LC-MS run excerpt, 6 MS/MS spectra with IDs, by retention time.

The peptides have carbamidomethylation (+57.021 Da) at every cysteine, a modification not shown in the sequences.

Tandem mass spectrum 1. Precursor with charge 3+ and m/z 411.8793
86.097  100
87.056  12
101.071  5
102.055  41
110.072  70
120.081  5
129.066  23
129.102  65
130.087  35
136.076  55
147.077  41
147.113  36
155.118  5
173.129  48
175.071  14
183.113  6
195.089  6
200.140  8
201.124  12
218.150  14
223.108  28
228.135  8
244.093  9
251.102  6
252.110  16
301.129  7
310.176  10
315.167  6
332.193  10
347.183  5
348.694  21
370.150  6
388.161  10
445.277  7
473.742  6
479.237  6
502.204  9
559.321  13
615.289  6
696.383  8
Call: SSISYHNINAK
Posterior probability: 0.99
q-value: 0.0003 | Residues whose order the peaks leave open: S4-Y5
Peak labels:
86.097  100 "immonium L/I"
87.056  12 "immonium N"
101.071  5 "?"
102.055  41 "?"
110.072  70 "immonium H"
120.081  5 "?"
129.066  23 "?"
129.102  65 "y1-18"
130.087  35 "y1-17"
136.076  55 "immonium Y"
147.077  41 "a2"
147.113  36 "y1"
155.118  5 "?"
173.129  48 "?"
175.071  14 "b2"
183.113  6 "?"
195.089  6 "?"
200.140  8 "y2-18"
201.124  12 "y2-17"
218.150  14 "y2"
223.108  28 "internal SY-28"
228.135  8 "internal NI"
244.093  9 "?"
251.102  6 "internal SY"
252.110  16 "internal HN"
301.129  7 "internal YH"
310.176  10 "?"
315.167  6 "y3-17"
332.193  10 "y3"
347.183  5 "?"
348.694  21 "y6^2"
370.150  6 "internal SYH-18"
388.161  10 "internal SYH"
445.277  7 "y4"
473.742  6 "y8^2"
479.237  6 "internal HNIN"
502.204  9 "internal SYHN"
559.321  13 "y5"
615.289  6 "?"
696.383  8 "y6"

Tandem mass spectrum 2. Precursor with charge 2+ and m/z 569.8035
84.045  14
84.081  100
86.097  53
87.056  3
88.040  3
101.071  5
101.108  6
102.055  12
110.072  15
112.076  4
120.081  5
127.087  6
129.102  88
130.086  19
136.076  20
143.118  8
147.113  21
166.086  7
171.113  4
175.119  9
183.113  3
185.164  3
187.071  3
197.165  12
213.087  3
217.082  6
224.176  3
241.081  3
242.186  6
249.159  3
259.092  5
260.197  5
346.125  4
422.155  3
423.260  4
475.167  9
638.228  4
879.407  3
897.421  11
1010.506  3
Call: KISEEEYIK
Posterior probability: 0.99
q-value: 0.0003 | Residues whose order the peaks leave open: S3-E6
Peak labels:
84.045  14 "immonium E-18"
84.081  100 "immonium K-17"
86.097  53 "immonium L/I"
87.056  3 "?"
88.040  3 "?"
101.071  5 "?"
101.108  6 "a1"
102.055  12 "immonium E"
110.072  15 "?"
112.076  4 "?"
120.081  5 "?"
127.087  6 "?"
129.102  88 "y1-18"
130.086  19 "y1-17"
136.076  20 "immonium Y"
143.118  8 "?"
147.113  21 "y1"
166.086  7 "?"
171.113  4 "?"
175.119  9 "?"
183.113  3 "?"
185.164  3 "?"
187.071  3 "?"
197.165  12 "?"
213.087  3 "?"
217.082  6 "?"
224.176  3 "b2-18"
241.081  3 "?"
242.186  6 "b2"
249.159  3 "?"
259.092  5 "?"
260.197  5 "y2"
346.125  4 "internal SEE"
422.155  3 "internal EEY"
423.260  4 "y3"
475.167  9 "internal SEEE"
638.228  4 "?"
879.407  3 "b7"
897.421  11 "y7"
1010.506  3 "y8"

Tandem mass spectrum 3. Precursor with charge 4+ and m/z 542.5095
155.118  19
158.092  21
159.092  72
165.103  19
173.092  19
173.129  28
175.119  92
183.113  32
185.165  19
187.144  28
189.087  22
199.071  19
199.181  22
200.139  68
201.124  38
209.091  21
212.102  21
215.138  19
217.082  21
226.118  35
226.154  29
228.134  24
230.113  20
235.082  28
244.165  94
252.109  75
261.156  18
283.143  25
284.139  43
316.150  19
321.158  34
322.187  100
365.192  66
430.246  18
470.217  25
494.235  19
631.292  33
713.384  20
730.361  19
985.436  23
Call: NHIPSEDSSGATAGLVHGDFR
Posterior probability: 0.90
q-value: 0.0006 | Residues whose order the peaks leave open: N1-H2, P4-L15, G18-D19
Peak labels:
155.118  19 "?"
158.092  21 "y1-17"
159.092  72 "?"
165.103  19 "?"
173.092  19 "?"
173.129  28 "?"
175.119  92 "y1"
183.113  32 "?"
185.165  19 "?"
187.144  28 "?"
189.087  22 "?"
199.071  19 "?"
199.181  22 "?"
200.139  68 "?"
201.124  38 "?"
209.091  21 "?"
212.102  21 "internal GAT-18"
215.138  19 "?"
217.082  21 "?"
226.118  35 "?"
226.154  29 "?"
228.134  24 "?"
230.113  20 "internal GAT"
235.082  28 "b2-17"
244.165  94 "?"
252.109  75 "b2"
261.156  18 "?"
283.143  25 "?"
284.139  43 "?"
316.150  19 "y5^2"
321.158  34 "?"
322.187  100 "y2"
365.192  66 "b3"
430.246  18 "?"
470.217  25 "?"
494.235  19 "y4"
631.292  33 "y5"
713.384  20 "?"
730.361  19 "y6"
985.436  23 "?"

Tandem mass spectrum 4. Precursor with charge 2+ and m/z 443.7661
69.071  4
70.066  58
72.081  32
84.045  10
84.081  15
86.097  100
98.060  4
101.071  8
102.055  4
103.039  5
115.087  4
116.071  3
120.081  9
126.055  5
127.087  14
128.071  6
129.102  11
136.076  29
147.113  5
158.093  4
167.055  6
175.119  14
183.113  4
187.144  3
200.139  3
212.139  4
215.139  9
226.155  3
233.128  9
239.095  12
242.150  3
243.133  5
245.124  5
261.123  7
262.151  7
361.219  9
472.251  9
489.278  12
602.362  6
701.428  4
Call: LELEAALK
Posterior probability: 0.85
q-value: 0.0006 | Residues whose order the peaks leave open: L1-E2, L3-L7
Peak labels:
69.071  4 "?"
70.066  58 "?"
72.081  32 "?"
84.045  10 "immonium E-18"
84.081  15 "immonium K-17"
86.097  100 "immonium L/I"
98.060  4 "?"
101.071  8 "?"
102.055  4 "immonium E"
103.039  5 "?"
115.087  4 "?"
116.071  3 "?"
120.081  9 "?"
126.055  5 "?"
127.087  14 "?"
128.071  6 "?"
129.102  11 "y1-18"
136.076  29 "?"
147.113  5 "y1"
158.093  4 "?"
167.055  6 "?"
175.119  14 "?"
183.113  4 "?"
187.144  3 "?"
200.139  3 "?"
212.139  4 "?"
215.139  9 "a2"
226.155  3 "?"
233.128  9 "?"
239.095  12 "?"
242.150  3 "?"
243.133  5 "b2"
245.124  5 "?"
261.123  7 "?"
262.151  7 "?"
361.219  9 "?"
472.251  9 "?"
489.278  12 "?"
602.362  6 "?"
701.428  4 "?"

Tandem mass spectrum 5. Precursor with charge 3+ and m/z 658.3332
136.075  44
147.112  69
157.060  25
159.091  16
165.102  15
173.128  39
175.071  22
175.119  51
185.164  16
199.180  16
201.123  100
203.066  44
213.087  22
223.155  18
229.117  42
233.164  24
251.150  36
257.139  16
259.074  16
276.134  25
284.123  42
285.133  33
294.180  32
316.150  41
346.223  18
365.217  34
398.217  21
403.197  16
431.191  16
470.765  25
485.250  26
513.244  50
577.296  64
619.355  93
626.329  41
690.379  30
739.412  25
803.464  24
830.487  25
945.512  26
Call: SDLFQM[Oxidation]LLDM[Oxidation]KPSFIR
Posterior probability: 0.90
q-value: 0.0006 | Residues whose order the peaks leave open: S1-D2, F4-K11, P12-I15
Peak labels:
136.075  44 "?"
147.112  69 "?"
157.060  25 "?"
159.091  16 "?"
165.102  15 "?"
173.128  39 "?"
175.071  22 "a2"
175.119  51 "y1"
185.164  16 "?"
199.180  16 "?"
201.123  100 "?"
203.066  44 "b2"
213.087  22 "?"
223.155  18 "?"
229.117  42 "?"
233.164  24 "?"
251.150  36 "?"
257.139  16 "?"
259.074  16 "?"
276.134  25 "?"
284.123  42 "?"
285.133  33 "?"
294.180  32 "?"
316.150  41 "b3"
346.223  18 "?"
365.217  34 "y6-18^2"
398.217  21 "?"
403.197  16 "?"
431.191  16 "?"
470.765  25 "?"
485.250  26 "?"
513.244  50 "?"
577.296  64 "?"
619.355  93 "y5"
626.329  41 "?"
690.379  30 "?"
739.412  25 "?"
803.464  24 "?"
830.487  25 "y7-64"
945.512  26 "y8-64"

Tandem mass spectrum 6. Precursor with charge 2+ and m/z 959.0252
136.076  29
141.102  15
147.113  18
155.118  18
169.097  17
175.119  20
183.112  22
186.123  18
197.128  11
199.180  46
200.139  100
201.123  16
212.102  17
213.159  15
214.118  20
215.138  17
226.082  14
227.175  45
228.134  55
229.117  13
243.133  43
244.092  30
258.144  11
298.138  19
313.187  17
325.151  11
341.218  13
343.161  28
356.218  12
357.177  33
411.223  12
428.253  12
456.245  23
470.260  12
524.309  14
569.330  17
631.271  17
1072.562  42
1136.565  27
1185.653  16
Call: ILENVVLPAEFADM[Oxidation]LVK
Posterior probability: 0.90
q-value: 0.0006 | Residues whose order the peaks leave open: V6-L7, P8-V16
Peak labels:
136.076  29 "?"
141.102  15 "?"
147.113  18 "y1"
155.118  18 "?"
169.097  17 "?"
175.119  20 "?"
183.112  22 "?"
186.123  18 "?"
197.128  11 "?"
199.180  46 "a2"
200.139  100 "?"
201.123  16 "?"
212.102  17 "?"
213.159  15 "?"
214.118  20 "?"
215.138  17 "?"
226.082  14 "?"
227.175  45 "b2"
228.134  55 "?"
229.117  13 "?"
243.133  43 "?"
244.092  30 "?"
258.144  11 "?"
298.138  19 "?"
313.187  17 "?"
325.151  11 "?"
341.218  13 "?"
343.161  28 "?"
356.218  12 "b3"
357.177  33 "?"
411.223  12 "?"
428.253  12 "?"
456.245  23 "?"
470.260  12 "b4"
524.309  14 "?"
569.330  17 "b5"
631.271  17 "?"
1072.562  42 "y10-64"
1136.565  27 "y10"
1185.653  16 "y11-64"

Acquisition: The protease here was trypsin. Fragmentation | HCD.